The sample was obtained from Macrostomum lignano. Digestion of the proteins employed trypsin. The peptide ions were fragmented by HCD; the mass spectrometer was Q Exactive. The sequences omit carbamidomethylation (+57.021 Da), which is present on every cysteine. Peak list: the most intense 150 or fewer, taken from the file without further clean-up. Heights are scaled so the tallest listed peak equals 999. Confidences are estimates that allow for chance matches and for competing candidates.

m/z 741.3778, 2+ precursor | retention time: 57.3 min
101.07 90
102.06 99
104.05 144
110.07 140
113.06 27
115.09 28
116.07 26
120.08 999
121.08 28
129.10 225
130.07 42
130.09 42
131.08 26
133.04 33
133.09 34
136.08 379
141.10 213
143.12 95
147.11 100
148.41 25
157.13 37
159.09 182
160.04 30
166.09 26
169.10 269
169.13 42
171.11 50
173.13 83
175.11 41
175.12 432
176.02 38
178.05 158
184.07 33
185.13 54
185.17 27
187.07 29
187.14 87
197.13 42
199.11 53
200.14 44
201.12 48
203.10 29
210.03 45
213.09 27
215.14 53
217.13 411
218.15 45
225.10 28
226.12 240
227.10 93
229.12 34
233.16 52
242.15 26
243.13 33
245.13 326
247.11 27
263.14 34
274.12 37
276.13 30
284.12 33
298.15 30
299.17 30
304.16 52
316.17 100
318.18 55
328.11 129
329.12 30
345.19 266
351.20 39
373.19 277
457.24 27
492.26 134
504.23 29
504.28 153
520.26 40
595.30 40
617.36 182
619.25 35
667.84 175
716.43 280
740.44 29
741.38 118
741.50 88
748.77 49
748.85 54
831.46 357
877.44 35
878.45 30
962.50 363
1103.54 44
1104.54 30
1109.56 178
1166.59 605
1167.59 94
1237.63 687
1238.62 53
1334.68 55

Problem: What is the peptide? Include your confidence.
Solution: FPAGFMDVISIER
Certainty: very strong, 99%

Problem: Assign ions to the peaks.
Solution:
- Imm-E, 102.06
- Imm-M, 104.05
- Imm-F, 120.08
- Imm-F+i, 121.08
- internal PA-28, 141.10
- internal PA, 169.10
- internal IS-28, 173.13
- y1, 175.12
- internal IS, 201.12
- internal IE-28, 215.14
- a2, 217.13
- internal PAG, 226.12
- internal IE, 243.13
- b2, 245.13
- internal AGF, 276.13
- b3-18, 298.15
- y2, 304.16
- b3, 316.17
- a4, 345.19
- b4, 373.19
- internal PAGFM, 504.23
- y4, 504.28
- y5, 617.36
- internal PAGFMD, 619.25
- y12(2+), 667.84
- y6, 716.43
- precursor(2+), 741.38
- y7, 831.46
- y8, 962.50
- y9, 1109.56
- y10, 1166.59
- y10+i, 1167.59
- y11, 1237.63
- y11+i, 1238.62
- y12, 1334.68

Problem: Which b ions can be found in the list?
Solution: b2, b3 and b4.

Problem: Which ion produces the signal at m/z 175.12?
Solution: The peak at m/z 175.12 is y1: the last residue (R), charge 1+.

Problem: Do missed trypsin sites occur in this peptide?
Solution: No missed sites.

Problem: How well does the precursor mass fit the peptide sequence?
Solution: The m/z calculates to 741.3765, so the error is +1.8 ppm.